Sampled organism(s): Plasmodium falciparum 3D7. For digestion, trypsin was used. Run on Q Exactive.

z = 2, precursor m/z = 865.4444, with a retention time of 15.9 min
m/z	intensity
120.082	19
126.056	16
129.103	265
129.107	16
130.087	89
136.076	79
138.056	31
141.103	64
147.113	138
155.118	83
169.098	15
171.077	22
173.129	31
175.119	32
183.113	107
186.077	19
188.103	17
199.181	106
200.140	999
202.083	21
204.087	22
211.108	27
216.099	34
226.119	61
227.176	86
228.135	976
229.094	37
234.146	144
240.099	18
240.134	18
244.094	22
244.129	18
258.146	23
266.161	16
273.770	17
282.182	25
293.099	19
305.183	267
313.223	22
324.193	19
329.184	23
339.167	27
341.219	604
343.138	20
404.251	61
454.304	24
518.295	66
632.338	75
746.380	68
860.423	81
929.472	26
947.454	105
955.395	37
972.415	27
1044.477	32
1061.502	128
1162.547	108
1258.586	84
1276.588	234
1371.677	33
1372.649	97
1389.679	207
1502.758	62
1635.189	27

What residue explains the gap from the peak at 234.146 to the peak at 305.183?
Difference 71.037, in line with alanine (A) (residue mass 71.037).

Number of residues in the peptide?
16 residues in total.

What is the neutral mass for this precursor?
Subtract 1.00728 from the m/z and multiply the result by 2: 1728.874 Da.

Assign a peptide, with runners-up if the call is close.
  NIILNTNSNNNNVASK [99%]

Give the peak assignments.
ion	m/z
y1-H2O	129.103
y1-NH3	130.087
y1	147.113
internal NT-CO	188.103
internal II-CO	199.181
a2	200.140
internal NS	202.083
b2-NH3	211.108
internal NT	216.099
internal II	227.176
b2	228.135
internal NN	229.094
y2	234.146
internal VAS-H2O	240.134
internal VAS	258.146
y3	305.183
a3	313.223
b3-NH3	324.193
internal LNT	329.184
b3	341.219
internal NNN	343.138
y4	404.251
b4	454.304
y5	518.295
y6	632.338
y7	746.380
y8	860.423
y9	947.454
y10-NH3	1044.477
y10	1061.502
y11	1162.547
y12-H2O	1258.586
y12	1276.588
y13-H2O	1371.677
y13-NH3	1372.649
y13	1389.679
y14	1502.758

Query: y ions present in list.
y1, y2, y3, y4, y5, y6, y7, y8, y9, y10, y11, y12, y13 and y14.